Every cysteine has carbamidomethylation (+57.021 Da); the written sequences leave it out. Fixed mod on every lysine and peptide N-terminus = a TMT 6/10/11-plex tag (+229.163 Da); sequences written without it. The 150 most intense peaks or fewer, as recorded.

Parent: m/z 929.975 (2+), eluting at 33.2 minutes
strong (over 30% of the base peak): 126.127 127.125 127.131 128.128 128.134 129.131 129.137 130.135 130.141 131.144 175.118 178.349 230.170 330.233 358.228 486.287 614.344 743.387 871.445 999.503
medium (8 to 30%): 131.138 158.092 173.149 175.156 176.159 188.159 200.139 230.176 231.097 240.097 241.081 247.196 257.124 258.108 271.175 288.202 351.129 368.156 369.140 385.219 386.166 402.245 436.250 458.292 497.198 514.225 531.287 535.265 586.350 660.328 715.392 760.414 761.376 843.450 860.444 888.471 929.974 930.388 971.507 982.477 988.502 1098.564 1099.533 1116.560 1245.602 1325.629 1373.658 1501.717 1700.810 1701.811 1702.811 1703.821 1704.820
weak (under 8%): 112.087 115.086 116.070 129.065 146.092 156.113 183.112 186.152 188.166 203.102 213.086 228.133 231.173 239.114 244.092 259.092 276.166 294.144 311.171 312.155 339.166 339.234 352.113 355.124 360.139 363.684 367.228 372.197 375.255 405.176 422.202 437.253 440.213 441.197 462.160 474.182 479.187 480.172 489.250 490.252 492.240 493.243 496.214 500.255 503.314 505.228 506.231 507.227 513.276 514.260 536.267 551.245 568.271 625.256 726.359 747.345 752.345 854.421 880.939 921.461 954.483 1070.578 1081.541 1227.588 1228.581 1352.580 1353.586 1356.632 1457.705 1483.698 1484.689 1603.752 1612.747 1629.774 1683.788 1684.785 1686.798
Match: QQQEQQVTEENLR
ID confidence: high, 99%
Chemical formula: C73[13C]4H128N23[15N]O29; Cleavages seen: 12 of 12; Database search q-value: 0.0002; Taxon: Mus musculus; Order not fixed by the main ion series: none
Explained peaks:
mz,ion
175.118,y1
288.202,y2
402.245,y3
531.287,y4
660.328,y5
761.376,y6
860.444,y7
988.502,y8
1116.560,y9
1245.602,y10
1373.658,y11
1501.717,y12
358.228,b1
486.287,b2
614.344,b3
743.387,b4
871.445,b5
999.503,b6
1098.564,b7
1457.705,b10
158.092,y1-NH3
271.175,y2-NH3
385.219,y3-NH3
513.276,y4-H2O
514.260,y4-NH3
1099.533,y9-NH3
1227.588,y10-H2O
1356.632,y11-NH3
1483.698,y12-H2O
1484.689,y12-NH3
726.359,b4-NH3
854.421,b5-NH3
982.477,b6-NH3
1081.541,b7-NH3
330.233,a1
458.292,a2
586.350,a3
715.392,a4
843.450,a5
971.507,a6
1070.578,a7
921.461,precursor-NH3²⁺
929.974,precursor²⁺
200.139,internal-QV-CO
203.102,internal-TE-CO
213.086,internal-TE-H2O
228.133,internal-QV
231.097,internal-TE
240.097,internal-QE-H2O
241.081,internal-EE-H2O
244.092,internal-EN
257.124,internal-QQ
258.108,internal-QE
259.092,internal-EE
360.139,internal-TEE
368.156,internal-QQE-H2O
386.166,internal-QQE
474.182,internal-TEEN
514.225,internal-QQEQ
112.087,imm(R-NH3)
230.170,whole tag
126.127,reporter ion
127.125,reporter ion
127.131,reporter ion
128.128,reporter ion
128.134,reporter ion
129.131,reporter ion
129.137,reporter ion
130.135,reporter ion
130.141,reporter ion
131.138,reporter ion
131.144,reporter ion
231.173,whole tag iso1
1228.581,y10-H2O iso1

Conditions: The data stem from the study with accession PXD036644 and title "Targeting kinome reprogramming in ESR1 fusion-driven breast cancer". The study covers Homo sapiens and Mus musculus. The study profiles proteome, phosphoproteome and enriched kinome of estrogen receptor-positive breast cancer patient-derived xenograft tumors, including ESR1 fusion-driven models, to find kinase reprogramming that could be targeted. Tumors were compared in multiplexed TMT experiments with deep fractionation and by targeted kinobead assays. Sample details: material: patient-derived xenograft tumor; clinical group: ER-positive breast cancer; fraction: 04. Digestion protease: trypsin. Note that the data were acquired on LTQ Orbitrap with HCD fragmentation.